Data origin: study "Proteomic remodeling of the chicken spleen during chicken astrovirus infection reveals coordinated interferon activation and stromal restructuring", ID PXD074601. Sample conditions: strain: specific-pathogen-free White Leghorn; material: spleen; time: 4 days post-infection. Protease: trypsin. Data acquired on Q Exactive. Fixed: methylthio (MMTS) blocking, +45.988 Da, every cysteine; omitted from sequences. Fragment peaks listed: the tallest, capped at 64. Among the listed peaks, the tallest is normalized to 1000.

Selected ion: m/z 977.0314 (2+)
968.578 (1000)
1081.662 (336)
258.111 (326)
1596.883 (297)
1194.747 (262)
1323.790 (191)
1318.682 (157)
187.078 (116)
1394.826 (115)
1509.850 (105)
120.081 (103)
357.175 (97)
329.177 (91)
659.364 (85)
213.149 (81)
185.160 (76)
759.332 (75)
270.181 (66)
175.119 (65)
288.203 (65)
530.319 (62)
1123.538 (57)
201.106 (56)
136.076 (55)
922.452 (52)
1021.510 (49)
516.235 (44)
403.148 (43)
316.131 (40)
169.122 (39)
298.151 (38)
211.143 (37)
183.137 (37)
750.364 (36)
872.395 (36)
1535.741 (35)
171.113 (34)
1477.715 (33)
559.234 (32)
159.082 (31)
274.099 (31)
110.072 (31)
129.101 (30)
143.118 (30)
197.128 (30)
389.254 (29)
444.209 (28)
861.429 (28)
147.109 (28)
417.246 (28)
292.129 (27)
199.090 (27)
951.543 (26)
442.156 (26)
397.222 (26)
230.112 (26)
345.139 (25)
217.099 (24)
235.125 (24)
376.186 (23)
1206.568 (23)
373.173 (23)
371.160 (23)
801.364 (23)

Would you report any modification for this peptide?
The answer is no.

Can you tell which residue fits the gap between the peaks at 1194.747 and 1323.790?
The peaks are 129.043 apart, matching glutamate (E) with residue mass 129.043.

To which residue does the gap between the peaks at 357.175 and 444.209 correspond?
The observed gap, 87.034, agrees with the residue mass of serine (S), 87.032.

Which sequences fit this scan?
ADAVSDAELLPLVELELR
Confidence: confident

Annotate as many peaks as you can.
143.118 is AV-CO internal | 171.113 is AV internal | 175.119 is y1 | 211.143 is LP internal | 230.112 is a3 | 258.111 is b3 | 288.203 is y2 | 357.175 is b4 | 373.173 is DAVS internal | 403.148 is SDAE internal | 417.246 is y3 | 444.209 is b5 | 559.234 is b6 | 872.395 is b9 | 951.543 is y8-NH3 | 968.578 is y8 | 1081.662 is y9 | 1194.747 is y10 | 1323.790 is y11 | 1394.826 is y12 | 1509.850 is y13 | 1596.883 is y14

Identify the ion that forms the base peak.
At m/z 968.578 the ion is y8, which denotes the last 8 residues (PLVELELR), charge 1+.

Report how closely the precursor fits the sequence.
A theoretical m/z of 977.0306 puts the error at +0.8 ppm.

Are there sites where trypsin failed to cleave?
There are none.

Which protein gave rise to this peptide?
Elongation factor Tu, mitochondrial (TUFM, P84172), residues 173 to 190.